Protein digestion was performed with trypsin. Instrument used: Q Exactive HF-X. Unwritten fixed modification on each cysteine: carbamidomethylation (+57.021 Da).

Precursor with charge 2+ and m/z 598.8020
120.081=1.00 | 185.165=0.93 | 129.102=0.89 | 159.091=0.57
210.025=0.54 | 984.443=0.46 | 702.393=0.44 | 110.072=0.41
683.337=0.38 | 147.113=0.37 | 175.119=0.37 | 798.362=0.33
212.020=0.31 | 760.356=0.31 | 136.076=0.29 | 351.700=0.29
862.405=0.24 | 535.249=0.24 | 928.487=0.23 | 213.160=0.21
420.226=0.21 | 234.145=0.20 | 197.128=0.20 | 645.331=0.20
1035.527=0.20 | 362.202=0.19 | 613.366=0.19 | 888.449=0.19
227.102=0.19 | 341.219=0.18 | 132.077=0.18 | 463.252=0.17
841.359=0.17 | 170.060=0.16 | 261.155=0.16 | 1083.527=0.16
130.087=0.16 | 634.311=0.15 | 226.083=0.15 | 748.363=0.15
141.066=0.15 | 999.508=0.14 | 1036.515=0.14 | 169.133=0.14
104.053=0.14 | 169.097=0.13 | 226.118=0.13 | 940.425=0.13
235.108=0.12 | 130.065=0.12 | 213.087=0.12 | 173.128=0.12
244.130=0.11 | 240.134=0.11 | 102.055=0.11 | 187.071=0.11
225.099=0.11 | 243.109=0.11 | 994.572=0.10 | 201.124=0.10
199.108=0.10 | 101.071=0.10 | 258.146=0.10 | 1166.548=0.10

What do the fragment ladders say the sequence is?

Charge 2+ and m/z 598.8020 put the neutral mass of the precursor at 1195.589 Da.

We read the y series from the C-terminus, starting from water plus a proton (19.018):
y1 147.113: +128.095 = K
y2 261.155: +114.042 = N
y3 362.202: +101.047 = T
y4 463.252: +101.050 = T
y6 683.337: +220.085 = a gap (could be G + Y, in either order)
y7 798.362: +115.025 = D
y8 984.443: +186.081 = W
y9 1083.527: +99.084 = V
Subtract the last y ion from the whole peptide (MH+): 113.07 = L/I

What the steps support is LVWD(220.085 Da)TTNK; they leave the rest open. L stands for leucine or isoleucine, which have the same mass.

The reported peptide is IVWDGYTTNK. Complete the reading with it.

Gap 220.085 -> GY (220.085)
The whole peptide comes to 1195.587 Da, against 1195.589 measured.

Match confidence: near certain
Peak annotations: {"129.102": "y1-H2O", "130.087": "y1-NH3", "136.076": "Y immonium", "147.113": "y1", "159.091": "W immonium", "185.165": "a2", "213.160": "b2", "244.130": "y2-NH3", "261.155": "y2", "362.202": "y3", "463.252": "y4", "683.337": "y6", "798.362": "y7", "984.443": "y8", "1083.527": "y9"}